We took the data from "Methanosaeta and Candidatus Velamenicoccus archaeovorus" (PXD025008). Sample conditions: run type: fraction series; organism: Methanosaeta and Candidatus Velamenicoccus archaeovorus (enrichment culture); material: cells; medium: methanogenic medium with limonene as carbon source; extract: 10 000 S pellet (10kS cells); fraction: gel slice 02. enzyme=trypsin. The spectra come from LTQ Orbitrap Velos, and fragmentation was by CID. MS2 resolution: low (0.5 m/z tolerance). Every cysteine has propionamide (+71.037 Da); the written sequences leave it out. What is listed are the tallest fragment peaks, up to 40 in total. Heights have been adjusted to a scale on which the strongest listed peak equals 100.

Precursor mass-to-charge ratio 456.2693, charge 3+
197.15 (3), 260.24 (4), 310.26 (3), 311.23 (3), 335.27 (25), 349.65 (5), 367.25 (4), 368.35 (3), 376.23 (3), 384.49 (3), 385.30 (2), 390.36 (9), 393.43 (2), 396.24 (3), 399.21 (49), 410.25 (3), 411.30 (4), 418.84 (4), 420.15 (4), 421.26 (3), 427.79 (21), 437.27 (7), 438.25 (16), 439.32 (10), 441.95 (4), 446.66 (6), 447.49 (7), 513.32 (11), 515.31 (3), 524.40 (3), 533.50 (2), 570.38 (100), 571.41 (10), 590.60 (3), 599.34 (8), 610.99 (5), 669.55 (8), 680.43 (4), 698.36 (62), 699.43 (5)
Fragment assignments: y2 at 260.24 | y5 at 513.32 | y6 at 570.38 | y7 at 669.55 | y7²⁺ at 335.27 | b5 at 599.34 | b6 at 698.36 | b7²⁺ at 399.21 | b8²⁺ at 427.79 | y4-H2O at 438.25 | b6-H2O at 680.43 | b7-H2O²⁺ at 390.36 | y6 13C at 571.41 | b6 13C at 699.43
Candidates:
* QEIIDVVGGPVLK (99%)
Chemical formula: C62H107N15O19
Theoretical neutral mass: 1365.7868 Da
Matched intensity: 77%
Bond coverage: 5 of 12
Precursor neutral mass: 1365.786 Da
Order not shown by the fragments: Q1-D5, G9-V11, L12-K13